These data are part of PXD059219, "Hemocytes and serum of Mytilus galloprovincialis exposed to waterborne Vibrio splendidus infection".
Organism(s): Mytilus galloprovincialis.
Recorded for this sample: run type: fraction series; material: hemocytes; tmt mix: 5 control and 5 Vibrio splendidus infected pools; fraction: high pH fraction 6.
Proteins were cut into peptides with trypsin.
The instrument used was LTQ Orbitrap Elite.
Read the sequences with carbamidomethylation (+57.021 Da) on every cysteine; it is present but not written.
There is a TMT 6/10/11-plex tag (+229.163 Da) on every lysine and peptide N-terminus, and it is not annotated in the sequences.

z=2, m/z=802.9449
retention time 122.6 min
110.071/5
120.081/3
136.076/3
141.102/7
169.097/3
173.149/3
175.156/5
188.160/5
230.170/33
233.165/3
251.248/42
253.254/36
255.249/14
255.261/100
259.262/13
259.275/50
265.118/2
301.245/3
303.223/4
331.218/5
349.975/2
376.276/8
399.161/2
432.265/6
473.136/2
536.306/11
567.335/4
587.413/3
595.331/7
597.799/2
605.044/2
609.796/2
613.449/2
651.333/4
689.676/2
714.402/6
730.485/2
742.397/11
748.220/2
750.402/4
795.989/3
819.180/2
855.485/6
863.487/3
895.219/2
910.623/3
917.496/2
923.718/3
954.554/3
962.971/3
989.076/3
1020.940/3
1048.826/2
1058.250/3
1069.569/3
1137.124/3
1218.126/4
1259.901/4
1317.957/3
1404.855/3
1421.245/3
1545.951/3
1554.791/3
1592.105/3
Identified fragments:
  120.081 imm(F)
  136.076 imm(Y)
  230.170 whole tag
  303.223 a1
  331.218 b1
  376.276 y1
  432.265 b2
  536.306 y2
  567.335 a3
  595.331 b3
  651.333 y3
  714.402 a4
  742.397 b4
  750.402 y4
  855.485 b5
  863.487 y5
  954.554 b6
  1069.569 b7
Call: TTYFIVDCK
Reliability: 99%
Precursor error: +4.2 ppm; Intensity explained: 25%; Backbone bonds with an ion: 8 of 8; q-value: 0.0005; Protein: Calponin-homology (CH) domain-containing protein (MGAL_10B092334B, A0A8B6CEG0); Position in protein: 643-651; Protein's organism: Mytilus galloprovincialis; Order taken from the database: none